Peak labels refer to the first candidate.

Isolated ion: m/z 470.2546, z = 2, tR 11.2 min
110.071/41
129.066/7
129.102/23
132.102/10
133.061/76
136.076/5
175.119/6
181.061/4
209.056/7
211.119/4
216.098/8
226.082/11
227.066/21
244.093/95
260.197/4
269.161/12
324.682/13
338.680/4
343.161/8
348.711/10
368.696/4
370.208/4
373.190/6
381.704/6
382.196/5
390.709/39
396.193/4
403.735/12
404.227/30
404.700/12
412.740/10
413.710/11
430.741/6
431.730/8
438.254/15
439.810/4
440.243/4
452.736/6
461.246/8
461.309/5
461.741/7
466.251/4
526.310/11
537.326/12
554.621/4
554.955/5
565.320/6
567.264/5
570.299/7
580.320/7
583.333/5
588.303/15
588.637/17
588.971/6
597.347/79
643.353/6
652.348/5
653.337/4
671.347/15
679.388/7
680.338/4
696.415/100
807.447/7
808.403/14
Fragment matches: {"132.102": "y1 +L", "269.161": "y2 +H", "370.208": "y3 +T", "526.310": "y4 +R", "597.347": "y5 +A", "696.415": "y6 +V", "348.711": "y6 2+", "412.740": "y7 2+ +Q", "244.093": "b2 +DQ", "343.161": "b3 +V", "570.299": "b5 +AR", "671.347": "b6 +T", "808.403": "b7 +H", "580.320": "y5-NH3", "679.388": "y6-NH3", "807.447": "y7-NH3", "403.735": "y7-H2O 2+", "404.227": "y7-NH3 2+", "226.082": "b2-H2O", "227.066": "b2-NH3", "653.337": "b6-H2O", "216.098": "a2", "643.353": "a6", "461.246": "precursor-H2O 2+", "461.741": "precursor-NH3 2+", "466.251": "internal ARTH", "110.071": "immonium H"}
Putative peptide: DQVARTHL, high
Formula: C39H66N14O13 | Protein: Sterol-4-alpha-carboxylate 3-dehydrogenase, decarboxylating (NSDHL, Q15738) | Protein positions: 11-18 | Species: Homo sapiens | Neutral mass: 938.495 Da | Stretches of unproven order: none

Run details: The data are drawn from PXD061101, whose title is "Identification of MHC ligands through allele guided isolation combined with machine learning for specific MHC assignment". The sample comes from Homo sapiens. W6/32 immunoprecipitation of MHC class I from CHAPS lysates, TFA elution, split onto C18 Sep-Pak with 5/20/35/50% ACN or sequential elution, C18 desalting; nanoLC (EASY-nLC 1200, C18-AQ, 44 min) on Orbitrap Exploris 480 / Q Exactive, DDA. Sample details: strain: LP-1; material: cell line MHC class I immunopeptides; extract: 35% acetonitrile C18 elution. Enzyme: none (no digestion step). Spectra were acquired by HCD fragmentation.